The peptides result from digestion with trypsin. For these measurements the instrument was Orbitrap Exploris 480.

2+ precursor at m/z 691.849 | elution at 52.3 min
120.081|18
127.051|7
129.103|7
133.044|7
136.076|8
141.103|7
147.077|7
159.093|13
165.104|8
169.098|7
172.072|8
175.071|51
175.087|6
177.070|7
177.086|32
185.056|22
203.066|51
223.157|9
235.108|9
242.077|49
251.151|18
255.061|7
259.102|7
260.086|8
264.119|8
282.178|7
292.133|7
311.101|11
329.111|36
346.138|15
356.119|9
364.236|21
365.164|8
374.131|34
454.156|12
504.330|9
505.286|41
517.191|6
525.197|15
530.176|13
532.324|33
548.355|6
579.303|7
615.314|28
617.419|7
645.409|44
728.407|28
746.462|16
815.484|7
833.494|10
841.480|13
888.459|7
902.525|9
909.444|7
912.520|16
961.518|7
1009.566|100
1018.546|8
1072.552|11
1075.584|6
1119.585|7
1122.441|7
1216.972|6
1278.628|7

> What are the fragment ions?
177.09 is y2 +SA, 264.12 is y3 +S, 365.16 is y4 +T, 615.31 is y6 +HI, 728.41 is y7 +L, 841.48 is y8 +I, 912.52 is y9 +A, 1009.57 is y10 +P, 505.29 is y10 2+, 203.07 is b2 +DS, 260.09 is b3 +G, 374.13 is b4 +N, 1018.55 is b10, 1119.59 is b11 +T, 185.06 is b2-H2O, 242.08 is b3-H2O, 356.12 is b4-H2O, 454.16 is b5-NH3, 525.20 is b6-NH3, 175.07 is a2, 346.14 is a4, 141.10 is internal PA-CO, 169.10 is internal PA, 172.07 is internal GN, 223.16 is internal LH-CO, 251.15 is internal LH, 259.10 is internal SGN, 364.24 is internal ILH, 532.32 is internal PAILH, 645.41 is internal PAILHI

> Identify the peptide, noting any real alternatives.
DSGNPAILHITSSA, 99%